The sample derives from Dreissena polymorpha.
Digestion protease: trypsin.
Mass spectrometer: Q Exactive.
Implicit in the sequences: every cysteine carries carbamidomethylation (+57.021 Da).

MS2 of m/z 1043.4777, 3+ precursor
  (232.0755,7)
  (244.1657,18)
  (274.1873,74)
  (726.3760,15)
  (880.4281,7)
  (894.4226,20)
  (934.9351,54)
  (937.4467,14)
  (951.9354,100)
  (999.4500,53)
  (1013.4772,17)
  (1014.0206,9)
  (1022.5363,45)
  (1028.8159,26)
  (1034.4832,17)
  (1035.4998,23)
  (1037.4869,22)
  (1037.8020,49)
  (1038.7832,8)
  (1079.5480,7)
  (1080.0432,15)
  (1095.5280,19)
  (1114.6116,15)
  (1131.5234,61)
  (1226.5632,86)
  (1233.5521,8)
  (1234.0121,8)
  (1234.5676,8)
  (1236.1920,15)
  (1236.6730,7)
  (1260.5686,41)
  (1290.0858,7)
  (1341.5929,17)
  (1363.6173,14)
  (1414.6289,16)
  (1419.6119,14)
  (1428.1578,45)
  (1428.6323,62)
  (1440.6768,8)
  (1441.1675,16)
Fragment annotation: y2 +VR 274.1873 | y7 880.4281 | y8 +G 937.4467 | y10 +GT 1095.5280 | y11 +M 1226.5632 | y12 +D 1341.5929 | y16^2 934.9351 | y17^2 +E 999.4500 | b2 +AC 232.0755 | b11 1131.5234 | b12 +E 1260.5686 | b16^2 894.4226 | b17^2 +D 951.9354 | b25^2 1363.6173 | y21-18^2 1233.5521 | y26-17^2 1440.6768 | b26-17^2 1419.6119 | precursor-18^3 1037.4869 | precursor-17^3 1037.8020 | y26-17^2 iso1 1441.1675
Ranking:
1) ACGGTVVNRTDELREEDMGTGCGLFEVR, probability 0.90
Modifications: only the fixed ones; Chemical formula: C126H206N40O47S3; Monoisotopic mass: 3127.4121 Da; Precursor error: -0.3 ppm; Backbone bonds with an ion: 10 of 27; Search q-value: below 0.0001; Observed mass: 3127.411 Da